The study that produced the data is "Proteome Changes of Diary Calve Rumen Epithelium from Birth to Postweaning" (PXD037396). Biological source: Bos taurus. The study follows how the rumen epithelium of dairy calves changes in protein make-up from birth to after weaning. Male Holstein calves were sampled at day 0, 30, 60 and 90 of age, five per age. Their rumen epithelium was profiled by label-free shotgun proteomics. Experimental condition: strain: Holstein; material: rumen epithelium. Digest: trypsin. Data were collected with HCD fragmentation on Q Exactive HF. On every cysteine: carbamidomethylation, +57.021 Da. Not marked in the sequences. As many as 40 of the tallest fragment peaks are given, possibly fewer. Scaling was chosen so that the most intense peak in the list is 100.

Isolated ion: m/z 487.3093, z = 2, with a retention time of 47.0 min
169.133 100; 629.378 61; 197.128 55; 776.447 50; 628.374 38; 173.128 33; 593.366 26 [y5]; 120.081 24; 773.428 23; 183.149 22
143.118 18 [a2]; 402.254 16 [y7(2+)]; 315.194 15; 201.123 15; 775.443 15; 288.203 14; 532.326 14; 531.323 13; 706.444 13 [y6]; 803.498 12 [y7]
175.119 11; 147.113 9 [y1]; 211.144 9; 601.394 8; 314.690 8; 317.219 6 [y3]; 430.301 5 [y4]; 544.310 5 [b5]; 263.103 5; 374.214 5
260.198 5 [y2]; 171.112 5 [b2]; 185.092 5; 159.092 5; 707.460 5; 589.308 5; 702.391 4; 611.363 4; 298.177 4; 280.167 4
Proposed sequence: GIPIYLGIK (prob. 99%)
PTMs: none
Calculated mass: 972.6008 Da
Share of listed intensity explained: 17%
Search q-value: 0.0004
From protein: Interleukin-1 (IL36G, F1MYY4)
Protein positions: 69-77
Protein's organism: Bos taurus